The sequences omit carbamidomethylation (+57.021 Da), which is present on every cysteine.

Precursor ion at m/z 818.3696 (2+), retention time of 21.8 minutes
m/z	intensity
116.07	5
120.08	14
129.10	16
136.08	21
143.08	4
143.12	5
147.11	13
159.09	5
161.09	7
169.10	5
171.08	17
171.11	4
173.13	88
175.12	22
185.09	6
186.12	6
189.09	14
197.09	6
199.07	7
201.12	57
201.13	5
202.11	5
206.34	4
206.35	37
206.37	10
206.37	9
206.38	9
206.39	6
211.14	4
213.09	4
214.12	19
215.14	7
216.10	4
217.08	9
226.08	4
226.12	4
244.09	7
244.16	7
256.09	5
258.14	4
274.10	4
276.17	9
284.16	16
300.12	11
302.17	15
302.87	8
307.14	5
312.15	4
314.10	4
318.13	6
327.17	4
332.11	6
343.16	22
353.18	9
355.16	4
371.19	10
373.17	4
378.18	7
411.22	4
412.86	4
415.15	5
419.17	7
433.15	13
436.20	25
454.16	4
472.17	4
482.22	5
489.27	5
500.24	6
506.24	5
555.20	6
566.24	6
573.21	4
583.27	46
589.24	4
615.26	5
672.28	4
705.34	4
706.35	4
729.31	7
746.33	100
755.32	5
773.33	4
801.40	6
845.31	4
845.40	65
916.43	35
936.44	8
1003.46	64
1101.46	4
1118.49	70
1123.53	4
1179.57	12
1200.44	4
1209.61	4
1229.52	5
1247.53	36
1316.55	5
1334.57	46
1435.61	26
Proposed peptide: SLTSEDSAVYFCTR
Probability correct: 0.99
Elemental formula: C69H106N18O26S
Calculated monoisotopic mass: 1634.7246 Da
Mass error: +0.0 ppm
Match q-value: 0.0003
Precursor neutral mass: 1634.725 Da
Order not fixed by the main ion series: S1-L2
Annotated peaks:
- 746.33: y5
- 173.13: a2
- 1118.49: y9
- 845.40: y6
- 1003.46: y8
- 201.12: b2
- 1334.57: y11
- 583.27: y4
- 1247.53: y10
- 916.43: y7
- 1435.61: y12
- 436.20: y3
- 175.12: y1
- 136.08: immonium Y
- 171.08: int(TS-H2O)
- 284.16: b3-H2O
- 302.17: b3
- 120.08: immonium F
- 189.09: int(TS)
- 433.15: int(TSED)
- 300.12: int(TSE-H2O)
- 371.19: b4-H2O
- 217.08: int(SE)
- 276.17: y2
- 729.31: y5-NH3
- 215.14: int(LT)
- 199.07: int(SE-H2O)
- 419.17: y3-NH3
- 161.09: int(TS-CO)
- 318.13: int(TSE)
- 500.24: b5-H2O
- 332.11: int(SED)
- 566.24: y4-NH3
- 1229.52: y10-H2O
- 1316.55: y11-H2O
- 256.09: int(DSA-H2O)
- 143.12: int(AV-CO)
- 615.26: b6-H2O
- 773.33: b8-H2O
- 258.14: int(SAV)
- 274.10: int(DSA)
- 1101.46: y9-NH3
- 314.10: int(SED-H2O)
- 373.17: int(DSAV)
- 171.11: int(AV)

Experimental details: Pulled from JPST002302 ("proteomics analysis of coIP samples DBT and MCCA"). The sample was prepared from Mus musculus. Sample conditions: genotype: wild type; treatment: IgG control pull-down. Proteolysis: trypsin. How were the spectra acquired? On Q Exactive, using HCD.